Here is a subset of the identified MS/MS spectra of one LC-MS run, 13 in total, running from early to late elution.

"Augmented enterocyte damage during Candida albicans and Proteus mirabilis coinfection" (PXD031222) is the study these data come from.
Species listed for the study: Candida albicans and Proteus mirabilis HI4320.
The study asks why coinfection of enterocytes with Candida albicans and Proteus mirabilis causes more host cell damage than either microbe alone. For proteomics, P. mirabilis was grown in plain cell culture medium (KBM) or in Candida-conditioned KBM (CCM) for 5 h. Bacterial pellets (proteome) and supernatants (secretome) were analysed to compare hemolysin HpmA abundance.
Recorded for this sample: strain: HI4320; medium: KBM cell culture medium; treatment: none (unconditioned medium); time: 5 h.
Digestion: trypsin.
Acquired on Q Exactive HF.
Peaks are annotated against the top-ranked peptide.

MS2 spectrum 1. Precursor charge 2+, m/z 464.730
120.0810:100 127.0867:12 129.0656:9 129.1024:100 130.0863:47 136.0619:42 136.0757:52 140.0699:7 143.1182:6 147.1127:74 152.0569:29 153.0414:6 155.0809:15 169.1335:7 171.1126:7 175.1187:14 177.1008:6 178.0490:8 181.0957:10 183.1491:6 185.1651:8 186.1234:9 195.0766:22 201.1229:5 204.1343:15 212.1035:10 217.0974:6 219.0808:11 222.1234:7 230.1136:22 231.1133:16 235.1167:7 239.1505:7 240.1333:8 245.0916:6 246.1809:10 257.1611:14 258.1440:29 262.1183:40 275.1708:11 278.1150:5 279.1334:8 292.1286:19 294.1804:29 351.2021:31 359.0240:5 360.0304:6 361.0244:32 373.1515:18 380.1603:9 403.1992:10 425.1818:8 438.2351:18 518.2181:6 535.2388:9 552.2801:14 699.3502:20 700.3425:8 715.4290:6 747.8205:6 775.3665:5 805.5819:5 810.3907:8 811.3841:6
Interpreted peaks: 120.0810 -> F immonium; 129.1024 -> y1-H2O; 147.1127 -> y1; 136.0757 -> Y immonium; 130.0863 -> y1-NH3; 258.1440 -> y2-NH3; 230.1136 -> b2; 699.3502 -> y5; 438.2351 -> y3; 257.1611 -> y2-H2O; 552.2801 -> y4; 275.1708 -> y2; 212.1035 -> b2-H2O; 425.1818 -> internal FNY
ID: TQFNYQK
Certainty: 0.99

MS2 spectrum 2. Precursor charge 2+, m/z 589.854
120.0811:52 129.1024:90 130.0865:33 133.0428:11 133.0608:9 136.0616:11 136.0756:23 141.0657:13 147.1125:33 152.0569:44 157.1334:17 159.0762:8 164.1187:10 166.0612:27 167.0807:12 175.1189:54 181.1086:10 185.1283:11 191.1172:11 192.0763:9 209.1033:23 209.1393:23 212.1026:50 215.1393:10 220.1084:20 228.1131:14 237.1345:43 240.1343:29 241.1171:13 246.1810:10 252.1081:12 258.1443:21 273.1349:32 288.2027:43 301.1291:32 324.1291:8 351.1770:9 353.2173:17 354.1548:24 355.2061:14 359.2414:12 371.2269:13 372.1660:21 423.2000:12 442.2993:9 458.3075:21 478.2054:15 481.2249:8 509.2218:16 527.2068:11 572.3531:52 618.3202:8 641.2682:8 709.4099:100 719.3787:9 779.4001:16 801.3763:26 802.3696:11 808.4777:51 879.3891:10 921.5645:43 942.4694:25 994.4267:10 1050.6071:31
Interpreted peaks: 709.4099 -> y6; 175.1189 -> y1; 572.3531 -> y5; 808.4777 -> y7; 921.5645 -> y8; 288.2027 -> y2; 1050.6071 -> y9; 240.1343 -> b2-H2O; 458.3075 -> y4; 258.1443 -> b2; 353.2173 -> b3-H2O; 355.2061 -> y6 2+; 241.1171 -> b2-NH3; 371.2269 -> b3; 359.2414 -> y3; 351.1770 -> internal VHN
ID: KELVHNVALR
Certainty: 0.99

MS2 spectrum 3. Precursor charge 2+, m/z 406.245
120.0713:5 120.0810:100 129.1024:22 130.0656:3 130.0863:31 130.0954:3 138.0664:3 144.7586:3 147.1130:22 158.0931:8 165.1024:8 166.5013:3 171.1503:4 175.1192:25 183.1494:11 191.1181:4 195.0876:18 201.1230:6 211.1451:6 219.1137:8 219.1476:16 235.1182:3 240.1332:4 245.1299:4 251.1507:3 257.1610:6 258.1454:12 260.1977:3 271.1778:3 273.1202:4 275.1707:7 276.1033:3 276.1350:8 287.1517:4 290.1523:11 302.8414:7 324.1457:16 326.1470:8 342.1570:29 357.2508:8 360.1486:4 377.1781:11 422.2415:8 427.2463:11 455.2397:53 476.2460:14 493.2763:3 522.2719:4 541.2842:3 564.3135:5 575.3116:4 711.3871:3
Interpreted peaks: 120.0810 -> F immonium; 455.2397 -> b4; 130.0863 -> y1-NH3; 342.1570 -> b3; 147.1130 -> y1; 129.1024 -> y1-H2O; 195.0876 -> b2; 324.1457 -> b3-H2O; 183.1494 -> internal LP-CO; 427.2463 -> a4; 357.2508 -> y3; 211.1451 -> internal LP; 260.1977 -> y2
ID: HGFLPIK
Certainty: 0.99
Probably co-isolated: TSHITVVVSDR, charge 3, m/z 405.22; its peaks: 175.1192 -> y1; 326.1470 -> b3; 377.1781 -> y3; 476.2460 -> y4; 575.3116 -> y5

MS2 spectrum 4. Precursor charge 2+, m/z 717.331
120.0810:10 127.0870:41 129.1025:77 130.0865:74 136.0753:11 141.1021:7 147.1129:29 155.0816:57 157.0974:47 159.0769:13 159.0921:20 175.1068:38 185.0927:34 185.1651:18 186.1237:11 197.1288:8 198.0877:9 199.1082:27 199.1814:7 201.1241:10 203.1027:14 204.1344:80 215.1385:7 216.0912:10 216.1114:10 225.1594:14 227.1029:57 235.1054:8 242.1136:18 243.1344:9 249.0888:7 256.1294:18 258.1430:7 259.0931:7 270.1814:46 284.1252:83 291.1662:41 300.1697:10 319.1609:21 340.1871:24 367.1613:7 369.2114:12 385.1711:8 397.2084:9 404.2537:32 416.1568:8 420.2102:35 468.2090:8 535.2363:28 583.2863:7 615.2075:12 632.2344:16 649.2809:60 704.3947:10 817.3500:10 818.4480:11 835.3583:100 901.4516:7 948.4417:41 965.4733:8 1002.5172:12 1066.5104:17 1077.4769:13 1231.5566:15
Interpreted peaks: 835.3583 -> y7; 284.1252 -> internal GPE; 204.1344 -> y2; 129.1025 -> y1-H2O; 130.0865 -> y1-NH3; 649.2809 -> y6; 155.0816 -> internal GP; 227.1029 -> internal PE; 948.4417 -> y8; 127.0870 -> internal GP-CO; 175.1068 -> a2; 420.2102 -> y4; 185.0927 -> b2-H2O; 147.1129 -> y1; 535.2363 -> y5; 199.1082 -> internal PE-CO; 340.1871 -> internal PEI; 319.1609 -> y3; 159.0921 -> W immonium; 256.1294 -> internal TGP; 242.1136 -> b3-H2O; 1231.5566 -> y11; 203.1027 -> b2; 1077.4769 -> y9; 159.0769 -> internal TG; 186.1237 -> y2-H2O; 817.3500 -> y7-H2O; 300.1697 -> internal IW; 243.1344 -> internal EI; 397.2084 -> internal GPEI; 385.1711 -> internal TGPE; 416.1568 -> internal WND; 468.2090 -> b5-H2O; 215.1385 -> internal EI-CO
ID: TTGPEIWNDTDGK
Certainty: 0.99
Probably co-isolated: GVLVTM(ox)NNSVISGK, charge 2, m/z 717.88; its peaks: 157.0974 -> b2; 270.1814 -> b3; 291.1662 -> y3; 404.2537 -> y4; 704.3947 -> y7; 965.4733 -> y9

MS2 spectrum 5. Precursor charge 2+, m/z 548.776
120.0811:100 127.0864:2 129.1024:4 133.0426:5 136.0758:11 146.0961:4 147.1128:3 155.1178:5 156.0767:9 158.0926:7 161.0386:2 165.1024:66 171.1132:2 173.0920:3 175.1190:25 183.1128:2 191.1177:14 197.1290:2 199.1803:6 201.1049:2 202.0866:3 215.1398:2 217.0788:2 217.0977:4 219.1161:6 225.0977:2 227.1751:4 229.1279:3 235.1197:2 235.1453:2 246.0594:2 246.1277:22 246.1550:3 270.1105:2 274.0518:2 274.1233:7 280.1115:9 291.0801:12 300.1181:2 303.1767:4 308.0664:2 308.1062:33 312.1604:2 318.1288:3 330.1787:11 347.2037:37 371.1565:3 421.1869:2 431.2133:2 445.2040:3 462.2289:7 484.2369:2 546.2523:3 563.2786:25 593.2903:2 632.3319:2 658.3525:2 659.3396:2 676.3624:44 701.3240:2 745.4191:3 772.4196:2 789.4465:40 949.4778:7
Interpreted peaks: 120.0811 -> F immonium; 676.3624 -> y6; 789.4465 -> y7; 347.2037 -> y3; 308.1062 -> b2; 563.2786 -> y5; 175.1190 -> y1; 246.1277 -> internal C(cam)I-CO; 330.1787 -> y3-NH3; 280.1115 -> a2; 949.4778 -> y8; 158.0926 -> y1-NH3; 462.2289 -> y4; 274.1233 -> internal C(cam)I; 199.1803 -> internal II-CO; 133.0426 -> C(cam) immonium; 227.1751 -> internal II; 546.2523 -> y5-NH3; 318.1288 -> internal TDT; 246.1550 -> y2; 229.1279 -> y2-NH3; 173.0920 -> internal TA; 445.2040 -> y4-NH3; 658.3525 -> y6-H2O; 431.2133 -> internal ITDT; 197.1290 -> internal IT-H2O; 215.1398 -> internal IT; 421.1869 -> b3; 300.1181 -> internal TDT-H2O; 659.3396 -> y6-NH3; 772.4196 -> y7-NH3
ID: FC(cam)IITDTAR
Certainty: 0.99

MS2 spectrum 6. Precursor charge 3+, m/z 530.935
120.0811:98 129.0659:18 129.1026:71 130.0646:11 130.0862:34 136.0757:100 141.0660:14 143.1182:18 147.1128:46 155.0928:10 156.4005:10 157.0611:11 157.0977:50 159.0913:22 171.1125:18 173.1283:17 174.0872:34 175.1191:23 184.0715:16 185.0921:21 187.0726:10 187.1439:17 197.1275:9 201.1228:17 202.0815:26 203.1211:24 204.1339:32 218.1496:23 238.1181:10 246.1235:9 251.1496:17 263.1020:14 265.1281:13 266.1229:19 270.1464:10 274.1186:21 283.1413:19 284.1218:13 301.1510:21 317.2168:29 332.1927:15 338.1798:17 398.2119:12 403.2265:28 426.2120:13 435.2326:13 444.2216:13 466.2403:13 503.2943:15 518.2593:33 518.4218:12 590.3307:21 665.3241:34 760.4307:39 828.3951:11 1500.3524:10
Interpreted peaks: 136.0757 -> Y immonium; 120.0811 -> F immonium; 129.1026 -> y1-H2O; 157.0977 -> a2; 147.1128 -> y1; 130.0862 -> y1-NH3; 665.3241 -> y6; 518.2593 -> y5; 403.2265 -> y4; 218.1496 -> y2; 185.0921 -> b2; 201.1228 -> y2-NH3; 338.1798 -> internal SLH; 332.1927 -> y3; 435.2326 -> internal PSLH; 466.2403 -> internal SLHQ; 828.3951 -> y7
ID: SPSLHQLYFDANAK
Certainty: 0.99
Probably co-isolated: NSVAVSWIGK, charge 2, m/z 530.79; its peaks: 202.0815 -> b2; 204.1339 -> y2; 301.1510 -> b3; 317.2168 -> y3; 503.2943 -> y4; 590.3307 -> y5; 760.4307 -> y7

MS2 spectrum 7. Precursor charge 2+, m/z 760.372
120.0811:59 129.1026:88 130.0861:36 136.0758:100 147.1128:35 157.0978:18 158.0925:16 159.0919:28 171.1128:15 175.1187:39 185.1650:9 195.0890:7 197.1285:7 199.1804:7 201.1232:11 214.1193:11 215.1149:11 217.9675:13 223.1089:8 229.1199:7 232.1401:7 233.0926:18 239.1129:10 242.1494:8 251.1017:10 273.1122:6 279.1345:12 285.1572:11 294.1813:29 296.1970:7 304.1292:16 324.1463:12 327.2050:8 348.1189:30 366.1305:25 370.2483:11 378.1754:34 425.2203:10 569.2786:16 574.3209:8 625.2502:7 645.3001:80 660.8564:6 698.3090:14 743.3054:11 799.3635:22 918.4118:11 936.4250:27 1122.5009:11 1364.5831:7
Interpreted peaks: 129.1026 -> a2; 120.0811 -> F immonium; 130.0861 -> y1-NH3; 147.1128 -> y1; 294.1813 -> y2; 159.0919 -> W immonium; 936.4250 -> y8; 799.3635 -> y7; 157.0978 -> b2; 569.2786 -> y5; 171.1128 -> internal LG; 698.3090 -> y6; 324.1463 -> internal WH; 1122.5009 -> y9; 918.4118 -> y8-H2O; 425.2203 -> y3; 239.1129 -> internal HT; 327.2050 -> b4; 242.1494 -> internal LGA
ID: GVLGAWHTEGSMFK
Certainty: 0.99

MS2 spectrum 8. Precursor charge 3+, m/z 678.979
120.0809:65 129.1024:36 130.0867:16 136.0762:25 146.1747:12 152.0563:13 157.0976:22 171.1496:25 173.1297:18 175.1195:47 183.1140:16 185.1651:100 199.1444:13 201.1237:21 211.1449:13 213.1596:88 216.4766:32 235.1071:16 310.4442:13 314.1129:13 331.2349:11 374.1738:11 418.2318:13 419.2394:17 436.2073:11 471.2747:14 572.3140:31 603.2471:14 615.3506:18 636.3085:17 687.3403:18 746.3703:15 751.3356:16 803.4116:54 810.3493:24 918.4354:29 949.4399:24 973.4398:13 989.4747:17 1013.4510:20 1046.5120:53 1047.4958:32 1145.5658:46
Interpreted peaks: 120.0809 -> F immonium; 175.1195 -> y1; 572.3140 -> y5-CH4SO; 810.3493 -> b7; 949.4399 -> y16 2+; 1013.4510 -> y8; 687.3403 -> y6-CH4SO; 419.2394 -> b4; 636.3085 -> y5; 751.3356 -> y6
ID: HAPIM(ox)DEVLDFDTVM(ox)NR
Certainty: 0.90

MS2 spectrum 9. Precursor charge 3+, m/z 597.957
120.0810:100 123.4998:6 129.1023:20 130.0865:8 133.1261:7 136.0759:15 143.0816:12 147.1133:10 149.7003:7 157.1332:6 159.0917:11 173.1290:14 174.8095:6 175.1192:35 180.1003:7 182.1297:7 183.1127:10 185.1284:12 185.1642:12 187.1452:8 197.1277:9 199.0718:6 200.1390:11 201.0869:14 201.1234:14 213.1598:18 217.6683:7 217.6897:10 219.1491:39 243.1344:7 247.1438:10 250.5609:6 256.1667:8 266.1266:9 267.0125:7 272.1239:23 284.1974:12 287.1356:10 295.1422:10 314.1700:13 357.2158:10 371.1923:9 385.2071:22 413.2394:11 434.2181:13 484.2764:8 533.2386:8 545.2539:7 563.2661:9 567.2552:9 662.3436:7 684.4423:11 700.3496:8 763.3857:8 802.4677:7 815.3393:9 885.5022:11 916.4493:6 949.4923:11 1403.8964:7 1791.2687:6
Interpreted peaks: 120.0810 -> F immonium; 129.1023 -> y1-H2O; 434.2181 -> y4; 159.0917 -> W immonium; 147.1133 -> y1; 266.1266 -> b2; 563.2661 -> y5; 815.3393 -> b6; 130.0865 -> y1-NH3; 763.3857 -> y7; 545.2539 -> y5-H2O; 662.3436 -> y6
ID: HQTWFDTLTVETADK
Certainty: 0.99

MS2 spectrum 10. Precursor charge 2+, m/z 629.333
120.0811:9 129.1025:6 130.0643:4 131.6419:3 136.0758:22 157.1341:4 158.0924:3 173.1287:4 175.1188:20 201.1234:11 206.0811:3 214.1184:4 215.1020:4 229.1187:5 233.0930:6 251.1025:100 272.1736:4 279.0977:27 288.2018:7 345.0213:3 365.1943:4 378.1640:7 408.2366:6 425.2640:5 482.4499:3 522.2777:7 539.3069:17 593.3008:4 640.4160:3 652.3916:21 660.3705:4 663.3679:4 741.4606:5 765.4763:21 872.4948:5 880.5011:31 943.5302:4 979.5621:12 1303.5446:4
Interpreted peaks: 251.1025 -> a2; 880.5011 -> y7; 279.0977 -> b2; 136.0758 -> Y immonium; 765.4763 -> y6; 652.3916 -> y5; 175.1188 -> y1; 539.3069 -> y4; 979.5621 -> y8; 201.1234 -> internal DL-CO; 378.1640 -> b3; 288.2018 -> y2; 522.2777 -> y4-NH3; 408.2366 -> y3-NH3; 425.2640 -> y3; 229.1187 -> internal DL; 215.1020 -> internal VD; 365.1943 -> internal LNH; 158.0924 -> y1-NH3
ID: DYVDLLNHLR
Certainty: 0.99

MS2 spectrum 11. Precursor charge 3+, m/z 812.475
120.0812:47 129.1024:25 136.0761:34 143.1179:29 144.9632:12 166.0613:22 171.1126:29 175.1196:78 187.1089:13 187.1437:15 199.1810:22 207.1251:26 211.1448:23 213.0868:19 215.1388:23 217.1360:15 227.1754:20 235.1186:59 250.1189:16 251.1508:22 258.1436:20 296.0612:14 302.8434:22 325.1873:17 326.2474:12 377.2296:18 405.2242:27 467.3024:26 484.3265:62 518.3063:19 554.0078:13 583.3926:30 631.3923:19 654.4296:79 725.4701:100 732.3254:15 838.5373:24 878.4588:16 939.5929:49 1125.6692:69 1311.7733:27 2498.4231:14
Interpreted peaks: 725.4701 -> y7; 654.4296 -> y6; 175.1196 -> y1; 1125.6692 -> y11; 484.3265 -> y4; 235.1186 -> internal PH; 939.5929 -> y9; 583.3926 -> y5; 171.1126 -> b2; 143.1179 -> a2; 405.2242 -> b4; 1311.7733 -> y13; 467.3024 -> y4-NH3; 207.1251 -> internal PH-CO; 838.5373 -> y8; 211.1448 -> internal PL; 215.1388 -> internal TL; 199.1810 -> internal IL-CO; 251.1508 -> internal LH; 227.1754 -> internal IL; 631.3923 -> internal PHGILL; 518.3063 -> internal PHGIL; 377.2296 -> a4; 187.1437 -> internal TL-CO; 187.1089 -> internal SV
ID: VAPHGILLHSVSVGETLAAVPLVR
Certainty: 0.90

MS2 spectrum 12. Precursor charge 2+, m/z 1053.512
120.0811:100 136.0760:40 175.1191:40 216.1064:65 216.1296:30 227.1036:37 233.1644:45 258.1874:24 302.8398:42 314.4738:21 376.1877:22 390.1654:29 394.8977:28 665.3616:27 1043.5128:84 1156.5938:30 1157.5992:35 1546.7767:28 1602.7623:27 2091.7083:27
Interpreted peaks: 120.0811 -> F immonium; 1043.5128 -> y8; 233.1644 -> a2; 175.1191 -> y1; 136.0760 -> Y immonium; 227.1036 -> internal PE; 1157.5992 -> y9 13C; 1156.5938 -> y9; 390.1654 -> internal PEY; 1602.7623 -> y13; 665.3616 -> y5; 376.1877 -> b3
ID: IFDAGGPEYISYQTLFER
Certainty: 0.90

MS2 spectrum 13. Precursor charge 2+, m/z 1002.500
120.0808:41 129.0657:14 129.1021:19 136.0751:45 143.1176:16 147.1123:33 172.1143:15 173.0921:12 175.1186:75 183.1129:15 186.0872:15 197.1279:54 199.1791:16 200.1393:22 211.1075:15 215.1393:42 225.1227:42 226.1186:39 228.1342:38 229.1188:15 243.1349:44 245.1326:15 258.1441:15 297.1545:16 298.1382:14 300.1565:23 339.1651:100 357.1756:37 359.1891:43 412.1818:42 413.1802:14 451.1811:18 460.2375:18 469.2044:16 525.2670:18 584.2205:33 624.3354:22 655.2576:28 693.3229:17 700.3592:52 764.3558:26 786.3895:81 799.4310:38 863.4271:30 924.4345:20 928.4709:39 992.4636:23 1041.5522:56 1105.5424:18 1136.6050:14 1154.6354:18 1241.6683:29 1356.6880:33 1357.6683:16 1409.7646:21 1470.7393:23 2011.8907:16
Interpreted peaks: 339.1651 -> b3-H2O; 175.1186 -> y1; 1041.5522 -> y9-CH4SO; 700.3592 -> y6-CH4SO; 243.1349 -> b2; 215.1393 -> a2; 225.1227 -> b2-H2O; 928.4709 -> y8-CH4SO; 799.4310 -> y7-CH4SO; 357.1756 -> b3; 1356.6880 -> y12-CH4SO; 863.4271 -> y7; 1241.6683 -> y11-CH4SO; 764.3558 -> y6; 992.4636 -> y8; 1470.7393 -> y13-CH4SO; 300.1565 -> internal EVA; 1105.5424 -> y9; 1154.6354 -> y10-CH4SO; 693.3229 -> y5
ID: ELNLNDSLLEVAM(ox)ELER
Certainty: 0.99